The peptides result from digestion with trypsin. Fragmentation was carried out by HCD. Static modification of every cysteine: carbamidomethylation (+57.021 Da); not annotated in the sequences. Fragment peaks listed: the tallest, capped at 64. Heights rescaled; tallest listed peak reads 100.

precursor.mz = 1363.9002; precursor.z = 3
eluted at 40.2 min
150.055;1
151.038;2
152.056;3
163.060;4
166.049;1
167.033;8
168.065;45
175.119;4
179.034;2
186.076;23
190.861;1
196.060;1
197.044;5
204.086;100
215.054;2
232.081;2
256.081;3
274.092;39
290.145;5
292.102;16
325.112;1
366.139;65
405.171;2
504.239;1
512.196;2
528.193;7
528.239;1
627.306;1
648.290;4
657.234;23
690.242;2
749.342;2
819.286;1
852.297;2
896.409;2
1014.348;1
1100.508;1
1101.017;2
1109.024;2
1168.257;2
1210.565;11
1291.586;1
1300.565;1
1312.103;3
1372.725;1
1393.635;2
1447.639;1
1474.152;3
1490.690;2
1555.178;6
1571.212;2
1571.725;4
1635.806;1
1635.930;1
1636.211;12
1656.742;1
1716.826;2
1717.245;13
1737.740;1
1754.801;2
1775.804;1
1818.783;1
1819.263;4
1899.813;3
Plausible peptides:
1. SLGSGGSVSQLFSNFTGSVDDR with an N-glycan of about 1873 Da, composition not settled 0.90
Matched peaks: 175.119 = y1; 290.145 = y2; 405.171 = y3; 504.239 = y4; 648.290 = y6; 749.342 = y7; 896.409 = y8; 528.239 = b7-H2O; 627.306 = b8-H2O; 168.065 = ox HexNAc-2H2O; 186.076 = ox HexNAc-H2O; 204.086 = ox HexNAc; 274.092 = ox NeuAc-H2O; 292.102 = ox NeuAc; 366.139 = ox HexHexNAc; 528.193 = ox Hex2HexNAc; 657.234 = ox HexHexNAcNeuAc; 1109.024 = Y0++; 1210.565 = Y1++; 1312.103 = Y2++; 1474.152 = Y4++; 1555.178 = Y5++